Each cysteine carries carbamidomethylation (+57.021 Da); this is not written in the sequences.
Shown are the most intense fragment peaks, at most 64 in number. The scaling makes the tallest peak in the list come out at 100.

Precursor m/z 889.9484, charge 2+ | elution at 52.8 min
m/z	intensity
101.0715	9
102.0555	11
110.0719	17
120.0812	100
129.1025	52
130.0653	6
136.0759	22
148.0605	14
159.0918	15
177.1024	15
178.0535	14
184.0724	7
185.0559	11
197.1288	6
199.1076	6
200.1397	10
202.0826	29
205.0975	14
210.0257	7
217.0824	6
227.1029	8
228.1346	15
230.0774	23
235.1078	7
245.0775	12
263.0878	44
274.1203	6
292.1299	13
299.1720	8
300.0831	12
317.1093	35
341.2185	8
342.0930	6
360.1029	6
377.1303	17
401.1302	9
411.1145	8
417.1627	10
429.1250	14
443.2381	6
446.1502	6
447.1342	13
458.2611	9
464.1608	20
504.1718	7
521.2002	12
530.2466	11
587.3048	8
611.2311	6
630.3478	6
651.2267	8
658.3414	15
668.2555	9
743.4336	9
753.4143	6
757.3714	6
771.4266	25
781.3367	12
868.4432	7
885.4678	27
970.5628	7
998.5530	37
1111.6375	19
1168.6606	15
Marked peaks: 102.0555 immonium E | 120.0812 immonium F | 148.0605 y1 | 177.1024 internal GF-28 | 184.0724 internal SN-18 | 200.1397 internal IN-28 | 202.0826 internal SN | 205.0975 internal GF | 217.0824 internal TD | 228.1346 internal IN | 230.0774 internal ND | 235.1078 internal FS | 245.0775 y2-18 | 263.0878 y2 | 274.1203 internal GFS-18 | 292.1299 internal GFS | 299.1720 internal AIN | 317.1093 internal SND | 341.2185 internal INI | 360.1029 y3-17 | 377.1303 y3 | 417.1627 internal TDEA | 443.2381 b8(2+) | 446.1502 y4-18 | 447.1342 y4-17 | 458.2611 b4 | 464.1608 y4 | 587.3048 b5 | 611.2311 y5 | 630.3478 a6 | 651.2267 y6-17 | 658.3414 b6 | 668.2555 y6 | 743.4336 a7 | 753.4143 b7-18 | 771.4266 b7 | 781.3367 y7 | 868.4432 b8-17 | 885.4678 b8 | 970.5628 a9 | 998.5530 b9 | 1111.6375 b10 | 1168.6606 b11
Interpretation: KLTDEAINILGFSNDE (very high)
Modified residues: none
Formula: C77H123N19O29
Theoretical neutral mass: 1777.8734 Da
Error: +5.0 ppm
Explained intensity: 73%
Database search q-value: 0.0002
Observed mass: 1777.882 Da
Order not fixed by the main ion series: K1-D4

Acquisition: organism=Macrostomum lignano. Recorded for this sample: strain: DV1; material: tail tissue; extract: deglycosylated. Proteins were digested with Lys-N. Fragmentation: HCD; instrument: Q Exactive.